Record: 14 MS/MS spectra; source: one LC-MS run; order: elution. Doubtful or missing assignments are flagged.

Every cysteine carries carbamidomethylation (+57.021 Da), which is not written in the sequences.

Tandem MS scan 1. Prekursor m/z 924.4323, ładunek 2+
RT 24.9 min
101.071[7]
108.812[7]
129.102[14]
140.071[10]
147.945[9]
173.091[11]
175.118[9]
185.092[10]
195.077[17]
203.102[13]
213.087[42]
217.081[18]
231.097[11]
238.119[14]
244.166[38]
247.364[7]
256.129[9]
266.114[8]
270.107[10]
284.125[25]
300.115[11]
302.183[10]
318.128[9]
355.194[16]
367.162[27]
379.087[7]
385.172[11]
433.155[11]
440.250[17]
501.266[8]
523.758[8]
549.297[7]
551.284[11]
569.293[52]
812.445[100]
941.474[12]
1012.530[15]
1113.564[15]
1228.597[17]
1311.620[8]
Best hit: ETATDTDTAEPTLQEPK at M+1
Confidence: fairly high, 90%
Formula: C76H123N19O34
Theoretical neutral mass: 1845.8480 Da
Fragment assignments: 101.071: imm(Q); 129.102: y1-H2O+; 173.091: internal TA; 203.102: a2+; 213.087: b2-H2O+; 217.081: internal TD; 231.097: b2+; 244.166: y2+; 284.125: b3-H2O+; 318.128: internal TDT; 355.194: y3-H2O+; 385.172: b4-H2O+; 433.155: internal TDTD; 440.250: internal PTLQ; 501.266: y4+; 569.293: internal PTLQE; 812.445: y7+; 1012.530: y9+; 1113.564: y10+; 1228.597: y11+

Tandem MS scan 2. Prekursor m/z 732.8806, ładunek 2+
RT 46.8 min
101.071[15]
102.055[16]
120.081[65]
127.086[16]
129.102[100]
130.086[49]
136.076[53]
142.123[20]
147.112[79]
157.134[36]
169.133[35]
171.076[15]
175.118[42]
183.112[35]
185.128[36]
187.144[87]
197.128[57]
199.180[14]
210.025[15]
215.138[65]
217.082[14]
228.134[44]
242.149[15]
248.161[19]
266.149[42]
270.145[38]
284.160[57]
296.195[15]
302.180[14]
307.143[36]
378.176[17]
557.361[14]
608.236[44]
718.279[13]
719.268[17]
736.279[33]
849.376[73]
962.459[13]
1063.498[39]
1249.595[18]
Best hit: ITSVTILQDDACK at M+1
Confidence: fairly high, 90%
Formula: C61H106N16O23S
Theoretical neutral mass: 1462.7337 Da
Fragment assignments: 101.071: imm(Q); 129.102: y1-H2O+; 130.086: y1-NH3+; 147.112: y1+; 187.144: a2+; 197.128: b2-H2O+; 215.138: b2+; 242.149: internal LQ; 284.160: b3-H2O+; 307.143: y2+; 378.176: y3+; 608.236: y5+; 718.279: y6-H2O+; 719.268: y6-NH3+; 736.279: y6+; 849.376: y7+; 962.459: y8+; 1063.498: y9+; 1249.595: y11+

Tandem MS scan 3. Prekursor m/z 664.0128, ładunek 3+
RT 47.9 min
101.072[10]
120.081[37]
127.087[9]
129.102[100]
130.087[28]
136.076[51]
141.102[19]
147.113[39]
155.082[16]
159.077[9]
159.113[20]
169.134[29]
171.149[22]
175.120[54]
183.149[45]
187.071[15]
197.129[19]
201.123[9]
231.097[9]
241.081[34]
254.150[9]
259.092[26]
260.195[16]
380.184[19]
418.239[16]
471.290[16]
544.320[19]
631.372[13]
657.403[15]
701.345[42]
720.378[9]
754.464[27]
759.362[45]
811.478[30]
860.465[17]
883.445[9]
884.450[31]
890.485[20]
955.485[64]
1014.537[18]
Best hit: IKTDDQPIAM(+15.99)TQEELLK at M+1
Confidence: fairly high, 90%
Formula: C85H145N21O31S
Theoretical neutral mass: 1988.0136 Da
Fragment assignments: 101.072: imm(Q); 129.102: y1-H2O+; 130.087: y1-NH3+; 147.113: y1+; 260.195: y2+; 631.372: y5+; 701.345: b6+; 860.465: y7+

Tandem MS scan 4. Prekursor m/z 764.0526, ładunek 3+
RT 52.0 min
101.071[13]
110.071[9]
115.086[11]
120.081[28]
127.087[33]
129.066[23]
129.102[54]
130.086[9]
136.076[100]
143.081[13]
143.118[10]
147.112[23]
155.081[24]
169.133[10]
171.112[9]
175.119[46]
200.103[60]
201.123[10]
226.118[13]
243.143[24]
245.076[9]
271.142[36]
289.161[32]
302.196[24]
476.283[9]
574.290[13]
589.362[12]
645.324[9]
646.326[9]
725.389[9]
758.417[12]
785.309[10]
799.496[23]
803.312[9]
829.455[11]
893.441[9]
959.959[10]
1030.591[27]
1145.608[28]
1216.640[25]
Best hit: AGAAVAN(+0.98)ESGDKADGSSPLLSTLR at M+2
Confidence: fairly high, 90%
Formula: C94H158N28O38
Theoretical neutral mass: 2287.1292 Da
Fragment assignments: 101.071: a2+; 129.066: b2+; 175.119: y1+; 200.103: b3+; 243.143: a4+; 271.142: b4+; 476.283: y4+; 589.362: y5+; 799.496: y7+; 959.959: y19++; 1030.591: y10+; 1145.608: y11+; 1216.640: y12+

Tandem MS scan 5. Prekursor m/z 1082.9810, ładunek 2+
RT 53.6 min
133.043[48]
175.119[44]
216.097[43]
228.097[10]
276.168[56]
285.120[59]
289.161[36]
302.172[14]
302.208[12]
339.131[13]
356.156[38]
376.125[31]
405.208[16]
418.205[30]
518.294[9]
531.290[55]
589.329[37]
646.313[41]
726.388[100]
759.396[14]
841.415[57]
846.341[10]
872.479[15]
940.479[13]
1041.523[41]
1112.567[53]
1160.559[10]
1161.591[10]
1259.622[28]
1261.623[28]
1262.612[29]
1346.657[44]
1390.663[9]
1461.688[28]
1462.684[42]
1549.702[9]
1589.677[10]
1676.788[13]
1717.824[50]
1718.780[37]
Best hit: TNCAPACQ(+0.98)TCQLIDIENR
Confidence: low, 45%
Close rivals: TNCAPACQTCQLIDIENR at M+1 (very low, 35%); TNCAPACQTCQ(+0.98)LIDIENR (very low, 5%)
Fragment assignments for the first candidate: 133.043: imm(C(cam)); 175.119: y1+; 216.097: b2+; 289.161: y2+; 376.125: b3+; 418.205: y3+; 531.290: y4+; 646.313: y5+; 759.396: y6+; 872.479: y7+; 1160.559: y9+; 1261.623: y10+; 1390.663: y11+; 1718.780: y14+

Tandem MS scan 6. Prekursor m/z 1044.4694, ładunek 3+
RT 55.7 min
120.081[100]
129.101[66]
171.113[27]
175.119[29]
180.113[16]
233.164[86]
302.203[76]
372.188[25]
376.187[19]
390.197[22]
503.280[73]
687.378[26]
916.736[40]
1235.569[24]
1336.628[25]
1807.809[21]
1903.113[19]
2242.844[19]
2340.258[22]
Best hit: IFDTENPTCEDDDLKTSGEGM(+15.99)AAIIQDK at M+2
Confidence: low, 60%
Fragment assignments: 120.081: imm(F); 129.101: y1-H2O+; 233.164: a2+; 372.188: y3-H2O+; 376.187: b3+; 390.197: y3+; 503.280: y4+; 1235.569: y12+; 1336.628: y13+

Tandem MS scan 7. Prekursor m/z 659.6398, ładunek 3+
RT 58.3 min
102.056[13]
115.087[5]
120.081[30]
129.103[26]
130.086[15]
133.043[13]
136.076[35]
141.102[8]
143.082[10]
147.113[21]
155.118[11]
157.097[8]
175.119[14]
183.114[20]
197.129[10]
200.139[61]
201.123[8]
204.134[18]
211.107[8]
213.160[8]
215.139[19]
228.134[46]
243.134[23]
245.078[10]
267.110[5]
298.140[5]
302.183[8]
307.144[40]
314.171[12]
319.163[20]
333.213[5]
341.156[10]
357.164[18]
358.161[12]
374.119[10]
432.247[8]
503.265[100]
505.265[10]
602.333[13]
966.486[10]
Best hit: AATSATFCAEYNNLESVK at M+1
Confidence: low, 60%
Fragment assignments: 102.056: imm(E); 115.087: a2+; 120.081: imm(F); 129.103: y1-H2O+; 130.086: y1-NH3+; 133.043: imm(C(cam)); 136.076: imm(Y); 143.082: b2+; 147.113: y1+; 333.213: y3+; 966.486: y8+

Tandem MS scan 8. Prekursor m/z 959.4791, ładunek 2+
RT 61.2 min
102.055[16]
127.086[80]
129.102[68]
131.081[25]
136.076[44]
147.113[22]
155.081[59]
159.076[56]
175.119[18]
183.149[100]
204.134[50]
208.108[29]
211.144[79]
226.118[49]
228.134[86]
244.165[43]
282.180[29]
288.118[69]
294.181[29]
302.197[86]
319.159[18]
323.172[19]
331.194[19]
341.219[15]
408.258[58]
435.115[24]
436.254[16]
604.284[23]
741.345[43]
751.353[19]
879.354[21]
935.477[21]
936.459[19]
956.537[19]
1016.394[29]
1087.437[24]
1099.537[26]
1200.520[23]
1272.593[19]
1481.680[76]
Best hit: GPAPLPLALAHCDVGEDGK at M+1
Confidence: high, 99%
Formula: C83H133N23O27S
Theoretical neutral mass: 1915.9462 Da
Fragment assignments: 102.055: imm(E); 127.086: a2+; 129.102: y1-H2O+; 147.113: y1+; 155.081: b2+; 204.134: y2+; 208.108: b3-H2O+; 226.118: b3+; 282.180: internal APL; 319.159: y3+; 323.172: b4+; 408.258: a5+; 436.254: b5+; 604.284: y6+; 741.345: y14++; 879.354: y8+; 1016.394: y9+; 1087.437: y10+; 1200.520: y11+; 1481.680: y14+

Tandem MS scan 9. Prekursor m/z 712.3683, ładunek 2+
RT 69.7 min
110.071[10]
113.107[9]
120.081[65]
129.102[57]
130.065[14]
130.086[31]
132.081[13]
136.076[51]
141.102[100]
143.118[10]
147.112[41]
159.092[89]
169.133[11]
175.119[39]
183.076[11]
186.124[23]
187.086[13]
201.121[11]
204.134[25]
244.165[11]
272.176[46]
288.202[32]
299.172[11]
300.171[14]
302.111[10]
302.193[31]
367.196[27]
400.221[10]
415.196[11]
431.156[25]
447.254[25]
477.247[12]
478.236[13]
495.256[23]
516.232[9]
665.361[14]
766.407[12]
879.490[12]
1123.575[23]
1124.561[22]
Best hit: IWDEITGIQYGK at M+1
Confidence: high, 99%
Formula: C66H99N15O20
Theoretical neutral mass: 1421.7191 Da
Fragment assignments: 129.102: y1-H2O+; 130.086: y1-NH3+; 136.076: imm(Y); 147.112: y1+; 159.092: imm(W); 186.124: y2-H2O+; 204.134: y2+; 272.176: a2+; 299.172: internal GIQ; 300.171: b2+; 302.111: internal WD; 367.196: y3+; 400.221: internal TGIQ; 415.196: b3+; 431.156: internal WDE; 477.247: y4-H2O+; 478.236: y4-NH3+; 495.256: y4+; 665.361: y6+; 766.407: y7+; 879.490: y8+; 1123.575: y10+

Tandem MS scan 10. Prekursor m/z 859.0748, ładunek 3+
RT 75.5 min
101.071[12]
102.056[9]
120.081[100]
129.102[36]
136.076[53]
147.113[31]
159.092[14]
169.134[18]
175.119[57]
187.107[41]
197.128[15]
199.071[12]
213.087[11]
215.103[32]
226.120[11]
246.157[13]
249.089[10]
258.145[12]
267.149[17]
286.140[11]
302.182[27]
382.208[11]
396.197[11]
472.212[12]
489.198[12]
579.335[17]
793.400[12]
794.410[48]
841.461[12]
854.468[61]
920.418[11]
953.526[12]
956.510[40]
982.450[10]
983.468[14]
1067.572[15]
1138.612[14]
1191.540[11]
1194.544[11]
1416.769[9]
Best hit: DVAPDM(+15.99)ASCEFPVANVGFAPVHAR at M+2
Confidence: fairly high, 90%
Formula: C112H169N31O35S2
Theoretical neutral mass: 2572.1839 Da
Fragment assignments: 102.056: imm(E); 120.081: imm(F); 169.134: internal PV-CO; 175.119: y1+; 187.107: a2+; 197.128: internal PV; 213.087: internal PD; 215.103: b2+; 246.157: y2+; 258.145: a3+; 286.140: b3+; 382.208: internal PVAN; 579.335: y5+; 854.468: y8+; 953.526: y9+; 1067.572: y10+; 1138.612: y11+; 1191.540: b23-NH3++

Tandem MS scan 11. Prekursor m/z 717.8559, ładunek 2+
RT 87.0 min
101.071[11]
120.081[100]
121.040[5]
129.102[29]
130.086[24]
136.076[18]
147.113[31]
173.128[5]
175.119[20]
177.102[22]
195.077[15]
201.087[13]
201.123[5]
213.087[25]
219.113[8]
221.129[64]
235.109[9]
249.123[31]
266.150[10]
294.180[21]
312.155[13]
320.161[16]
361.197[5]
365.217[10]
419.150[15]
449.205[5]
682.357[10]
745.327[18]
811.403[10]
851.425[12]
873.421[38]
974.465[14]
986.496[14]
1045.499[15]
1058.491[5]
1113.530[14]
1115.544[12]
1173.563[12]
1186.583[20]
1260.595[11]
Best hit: unidentified

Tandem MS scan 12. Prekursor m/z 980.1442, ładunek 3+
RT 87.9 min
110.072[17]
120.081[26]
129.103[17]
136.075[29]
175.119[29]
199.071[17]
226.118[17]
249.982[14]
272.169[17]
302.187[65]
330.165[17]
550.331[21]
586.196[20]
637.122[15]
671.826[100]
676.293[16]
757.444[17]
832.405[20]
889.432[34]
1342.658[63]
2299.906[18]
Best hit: ESILQDEPFHVALDPPTSAGPDVTSSAR at M+2
Confidence: low, 40%
Close rivals: ESILQ(+0.98)DEPFHVALDPPTSAGPDVTSSAR at M+1 (very low, 20%)
Fragment assignments for the first candidate: 110.072: imm(H); 120.081: imm(F); 175.119: y1+; 199.071: b2-H2O+; 226.118: internal AGP; 330.165: b3+; 671.826: y14++; 832.405: y8+; 889.432: y9+; 1342.658: y14+

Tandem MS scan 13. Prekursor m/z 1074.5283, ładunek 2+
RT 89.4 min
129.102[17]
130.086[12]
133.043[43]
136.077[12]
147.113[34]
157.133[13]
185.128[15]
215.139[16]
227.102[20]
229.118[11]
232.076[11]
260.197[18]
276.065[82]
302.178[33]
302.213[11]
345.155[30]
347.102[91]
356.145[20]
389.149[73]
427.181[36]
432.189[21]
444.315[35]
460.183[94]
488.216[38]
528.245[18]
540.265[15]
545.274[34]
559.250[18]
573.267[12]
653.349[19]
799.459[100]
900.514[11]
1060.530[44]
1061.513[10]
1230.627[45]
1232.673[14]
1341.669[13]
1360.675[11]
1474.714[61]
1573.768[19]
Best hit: IACDLVDEGICTPEEALLK at M+2
Confidence: high, 99%
Formula: C91H152N22O33S2
Theoretical neutral mass: 2145.0334 Da
Fragment assignments: 129.102: y1-H2O+; 130.086: y1-NH3+; 133.043: imm(C(cam)); 147.113: y1+; 157.133: a2+; 185.128: b2+; 227.102: internal PE; 229.118: internal DL; 232.076: internal AC; 260.197: y2+; 276.065: internal CD; 345.155: b3+; 347.102: internal ACD; 356.145: internal PEE; 389.149: internal CDL; 427.181: internal PEEA; 432.189: a4+; 444.315: y4+; 460.183: b4+; 488.216: internal CDLV; 540.265: internal PEEAL; 545.274: a5+; 573.267: b5+; 653.349: internal PEEALL; 799.459: y7+; 900.514: y8+; 1060.530: y9+; 1230.627: y11+; 1341.669: y12-H2O+; 1474.714: y13+; 1573.768: y14+

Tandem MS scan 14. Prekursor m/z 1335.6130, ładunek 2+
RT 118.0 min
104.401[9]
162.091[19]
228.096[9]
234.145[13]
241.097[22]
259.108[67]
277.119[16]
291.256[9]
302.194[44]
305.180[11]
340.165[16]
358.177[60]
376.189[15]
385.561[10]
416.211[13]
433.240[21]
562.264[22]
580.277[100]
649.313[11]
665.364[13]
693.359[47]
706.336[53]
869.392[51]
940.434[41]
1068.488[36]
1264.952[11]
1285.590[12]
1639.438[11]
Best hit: (+42.01)-FSVFGLIGDGTSYSEGAAYGTDQASK
Confidence: low, 40%
Fragment assignments: 162.091: a1+; 234.145: y2+; 259.108: b2-H2O+; 277.119: b2+; 305.180: y3+; 358.177: b3-H2O+; 376.189: b3+; 416.211: y4-NH3+; 433.240: y4+; 562.264: b5-H2O+; 580.277: b5+; 649.313: y6+; 665.364: a6+; 693.359: b6+; 706.336: y7+; 869.392: y8+; 940.434: y9+; 1068.488: y11+

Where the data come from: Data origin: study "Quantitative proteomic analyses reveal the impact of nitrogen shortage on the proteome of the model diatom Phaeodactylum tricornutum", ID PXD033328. The sample material stems from Phaeodactylum tricornutum. The sample: strain: Pt1 CCMP2561; material: cells; time: 7 days. For digestion, trypsin was used. MS2 spectra: HCD, acquired on Q Exactive HF.